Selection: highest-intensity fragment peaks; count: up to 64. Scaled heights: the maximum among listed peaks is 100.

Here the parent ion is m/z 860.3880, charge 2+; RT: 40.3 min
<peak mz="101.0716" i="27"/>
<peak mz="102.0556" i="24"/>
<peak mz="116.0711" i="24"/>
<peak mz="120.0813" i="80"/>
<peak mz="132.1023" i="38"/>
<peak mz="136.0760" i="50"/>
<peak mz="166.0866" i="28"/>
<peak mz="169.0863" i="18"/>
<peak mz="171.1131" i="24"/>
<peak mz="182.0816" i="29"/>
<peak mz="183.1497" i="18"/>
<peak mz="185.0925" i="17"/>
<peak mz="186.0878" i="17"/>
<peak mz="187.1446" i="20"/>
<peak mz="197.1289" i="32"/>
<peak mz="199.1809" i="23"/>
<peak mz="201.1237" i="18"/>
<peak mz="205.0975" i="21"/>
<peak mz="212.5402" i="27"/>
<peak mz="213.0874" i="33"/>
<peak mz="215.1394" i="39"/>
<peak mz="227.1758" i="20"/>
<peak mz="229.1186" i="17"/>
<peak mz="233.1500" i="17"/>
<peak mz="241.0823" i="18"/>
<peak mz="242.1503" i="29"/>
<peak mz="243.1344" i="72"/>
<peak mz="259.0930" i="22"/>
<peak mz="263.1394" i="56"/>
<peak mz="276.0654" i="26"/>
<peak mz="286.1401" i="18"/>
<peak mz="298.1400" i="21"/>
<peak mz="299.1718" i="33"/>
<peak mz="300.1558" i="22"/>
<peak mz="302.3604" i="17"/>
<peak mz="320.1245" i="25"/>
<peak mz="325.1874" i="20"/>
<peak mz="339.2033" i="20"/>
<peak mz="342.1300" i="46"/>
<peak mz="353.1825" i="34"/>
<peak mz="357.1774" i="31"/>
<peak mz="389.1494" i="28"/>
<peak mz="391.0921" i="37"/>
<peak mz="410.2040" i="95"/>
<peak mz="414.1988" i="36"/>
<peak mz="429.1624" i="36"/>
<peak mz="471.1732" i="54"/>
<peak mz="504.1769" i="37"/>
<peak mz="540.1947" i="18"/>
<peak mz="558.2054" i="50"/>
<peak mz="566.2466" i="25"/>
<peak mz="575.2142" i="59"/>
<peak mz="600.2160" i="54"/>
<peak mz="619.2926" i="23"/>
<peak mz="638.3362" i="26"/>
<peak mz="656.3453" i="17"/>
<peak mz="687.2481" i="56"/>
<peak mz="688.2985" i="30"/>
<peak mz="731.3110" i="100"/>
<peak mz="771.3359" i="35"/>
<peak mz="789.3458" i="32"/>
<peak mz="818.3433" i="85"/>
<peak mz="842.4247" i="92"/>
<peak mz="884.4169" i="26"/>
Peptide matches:
1) ALDC[Carbamidomethyl]DITLSPDEEEL (prob. 0.99)
Calculated mass: 1718.7557 Da; Error: +3.4 ppm; Cleavages seen: 7 of 14; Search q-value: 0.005; Specificity: one end was not made by the enzyme; Residues the ladder does not order: A1-D3, C4-D5, P10-E14
Explained peaks: 102.06 [imm. E]; 132.10 [y1]; 243.13 [y2-H2O]; 300.16 [b3]; 342.13 [int PDE]; 389.15 [int LDC[Carbamidomethyl]]; 391.09 [int DC[Carbamidomethyl]D]; 429.16 [int SPDE]; 471.17 [int PDEE]; 504.18 [int LDC[Carbamidomethyl]D]; 575.21 [b5]; 600.22 [int PDEEE]; 688.30 [b6]; 731.31 [y6]; 771.34 [b7-H2O]; 789.35 [b7]; 818.34 [y7]; 884.42 [b8-H2O]

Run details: The sample derives from Legionella pneumophila. Enzyme used for proteolysis: trypsin. For these measurements the instrument was Q Exactive and fragmentation was done by HCD.